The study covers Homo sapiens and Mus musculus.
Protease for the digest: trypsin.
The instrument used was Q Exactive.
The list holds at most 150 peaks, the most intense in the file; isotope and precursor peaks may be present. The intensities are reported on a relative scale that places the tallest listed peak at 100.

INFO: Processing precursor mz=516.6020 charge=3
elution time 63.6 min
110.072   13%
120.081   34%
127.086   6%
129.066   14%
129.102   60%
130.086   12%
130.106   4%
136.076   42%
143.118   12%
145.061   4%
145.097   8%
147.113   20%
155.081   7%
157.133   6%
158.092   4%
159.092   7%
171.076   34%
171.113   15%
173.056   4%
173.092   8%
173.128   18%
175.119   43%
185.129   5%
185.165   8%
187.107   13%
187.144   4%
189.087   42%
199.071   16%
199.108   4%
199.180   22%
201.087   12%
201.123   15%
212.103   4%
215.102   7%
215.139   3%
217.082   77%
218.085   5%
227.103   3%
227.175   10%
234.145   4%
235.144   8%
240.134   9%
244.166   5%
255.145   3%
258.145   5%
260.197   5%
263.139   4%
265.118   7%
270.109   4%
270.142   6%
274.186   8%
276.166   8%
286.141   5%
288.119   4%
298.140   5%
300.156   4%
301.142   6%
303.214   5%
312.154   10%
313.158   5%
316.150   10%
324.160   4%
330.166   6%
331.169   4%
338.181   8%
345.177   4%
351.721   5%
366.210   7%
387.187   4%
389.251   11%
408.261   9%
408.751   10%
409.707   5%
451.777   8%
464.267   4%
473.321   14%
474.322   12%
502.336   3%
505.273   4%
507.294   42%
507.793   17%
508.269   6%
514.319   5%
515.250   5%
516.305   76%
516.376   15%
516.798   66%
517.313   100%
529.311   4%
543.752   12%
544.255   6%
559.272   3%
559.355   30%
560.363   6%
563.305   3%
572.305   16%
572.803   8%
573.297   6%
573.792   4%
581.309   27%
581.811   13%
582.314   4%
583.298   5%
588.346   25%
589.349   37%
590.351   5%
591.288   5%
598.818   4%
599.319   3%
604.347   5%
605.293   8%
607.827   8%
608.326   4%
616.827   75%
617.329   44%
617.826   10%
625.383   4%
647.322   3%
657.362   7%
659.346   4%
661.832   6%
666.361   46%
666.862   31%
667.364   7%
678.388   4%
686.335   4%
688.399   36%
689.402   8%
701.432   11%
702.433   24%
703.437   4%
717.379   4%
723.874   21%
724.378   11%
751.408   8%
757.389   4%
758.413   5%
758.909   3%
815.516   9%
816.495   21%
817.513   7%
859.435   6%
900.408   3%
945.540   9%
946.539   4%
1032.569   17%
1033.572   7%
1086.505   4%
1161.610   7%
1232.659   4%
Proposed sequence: TDVAESEKEGLLTR, probability 0.99
Molecular formula: C64H110N18O26 | Share of listed intensity explained: 45% | Observed mass: 1546.784 Da
Fragment matches:
143.118  internal VA-28
158.092  y1-17
171.113  internal VA
173.092  internal AE-28
175.119  y1
187.107  internal DV-28
187.144  internal LT-28
189.087  a2
199.071  b2-18
199.180  internal LL-28
201.087  internal AE
215.102  internal DV
215.139  internal LT
217.082  b2
218.085  b2 13C
227.175  internal LL
240.134  internal EK-18
258.145  internal EK
270.109  internal AES-18
276.166  y2
286.141  internal DVA
288.119  internal AES
298.140  b3-18
300.156  internal VAE
316.150  b3
345.177  internal SEK
387.187  b4
389.251  y3
408.751  y7^2
464.267  y8-18^2
502.336  y4
508.269  y9-17^2
559.355  y5
560.363  y5 13C
572.305  y10-18^2
572.803  y10-18^2 13C
581.309  y10^2
581.811  y10^2 13C
582.314  y10^2 13C2
607.827  y11-18^2
608.326  y11-18^2 13C
616.827  y11^2
617.329  y11^2 13C
617.826  y11^2 13C2
657.362  y12-18^2
666.361  y12^2
666.862  y12^2 13C
667.364  y12^2 13C2
688.399  y6
689.402  y6 13C
723.874  y13^2
724.378  y13^2 13C
816.495  y7
945.540  y8
946.539  y8 13C
1032.569  y9
1033.572  y9 13C
1161.610  y10
1232.659  y11
Likely also present: ESLIDGIKR, charge 2, m/z 515.80; its peaks: y2 303.214, b3 330.166, y4 473.321, y5 588.346, y6 701.432